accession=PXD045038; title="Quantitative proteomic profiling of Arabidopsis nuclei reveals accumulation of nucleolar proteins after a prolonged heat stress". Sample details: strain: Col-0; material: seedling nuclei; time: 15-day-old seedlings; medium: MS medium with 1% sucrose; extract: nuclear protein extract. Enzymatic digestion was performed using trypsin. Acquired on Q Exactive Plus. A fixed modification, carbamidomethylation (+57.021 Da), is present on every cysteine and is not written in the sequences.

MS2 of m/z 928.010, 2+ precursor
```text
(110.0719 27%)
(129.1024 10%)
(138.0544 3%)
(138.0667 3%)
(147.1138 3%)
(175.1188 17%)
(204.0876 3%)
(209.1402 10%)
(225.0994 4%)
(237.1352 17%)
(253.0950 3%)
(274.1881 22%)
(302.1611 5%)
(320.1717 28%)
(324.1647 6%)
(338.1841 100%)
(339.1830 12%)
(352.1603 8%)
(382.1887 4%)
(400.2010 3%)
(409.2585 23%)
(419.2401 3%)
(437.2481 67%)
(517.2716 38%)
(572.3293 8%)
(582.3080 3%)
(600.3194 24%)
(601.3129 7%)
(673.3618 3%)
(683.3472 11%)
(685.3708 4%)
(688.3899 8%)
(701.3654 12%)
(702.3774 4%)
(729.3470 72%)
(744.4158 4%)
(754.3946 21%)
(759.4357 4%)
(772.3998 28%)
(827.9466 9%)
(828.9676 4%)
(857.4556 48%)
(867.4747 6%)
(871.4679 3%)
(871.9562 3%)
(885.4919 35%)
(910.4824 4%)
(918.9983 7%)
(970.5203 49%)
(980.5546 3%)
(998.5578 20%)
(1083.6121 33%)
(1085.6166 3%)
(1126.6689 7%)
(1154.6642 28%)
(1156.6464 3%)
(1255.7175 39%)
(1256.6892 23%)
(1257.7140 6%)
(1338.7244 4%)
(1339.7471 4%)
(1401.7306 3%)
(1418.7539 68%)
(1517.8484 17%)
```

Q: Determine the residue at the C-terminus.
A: The residue is arginine (R).

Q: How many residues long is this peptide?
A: Its length is 16 residues.

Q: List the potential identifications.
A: LSHVYTAILKPDNEVR
Confidence in the match: 0.99
Other possibilities: none

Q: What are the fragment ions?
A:
- 110.0719: H immonium
- 175.1188: y1
- 209.1402: internal-HV-CO
- 225.0994: internal-SH
- 237.1352: internal-HV
- 274.1881: y2
- 320.1717: b3-H2O
- 324.1647: internal-SHV
- 338.1841: b3
- 400.2010: internal-HVY
- 409.2585: a4
- 419.2401: b4-H2O
- 437.2481: b4
- 517.2716: y4
- 582.3080: b5-H2O
- 600.3194: b5
- 683.3472: b6-H2O
- 701.3654: b6
- 729.3470: y6
- 754.3946: b7-H2O
- 772.3998: b7
- 827.9466: y14²⁺
- 857.4556: y7
- 867.4747: b8-H2O
- 871.4679: y15²⁺
- 885.4919: b8
- 918.9983: precursor-H2O²⁺
- 970.5203: y8
- 980.5546: b9-H2O
- 998.5578: b9
- 1083.6121: y9
- 1126.6689: b10
- 1154.6642: y10
- 1255.7175: y11
- 1338.7244: b12
- 1401.7306: y12-NH3
- 1418.7539: y12
- 1517.8484: y13

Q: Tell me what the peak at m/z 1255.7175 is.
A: The ion at m/z 1255.7175 is y11, corresponding to the last 11 residues (TAILKPDNEVR), charge 1+.

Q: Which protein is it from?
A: Calnexin homolog 1 (CNX1, P29402), residues 179 to 194 (not unique: other genes encoding it, 2).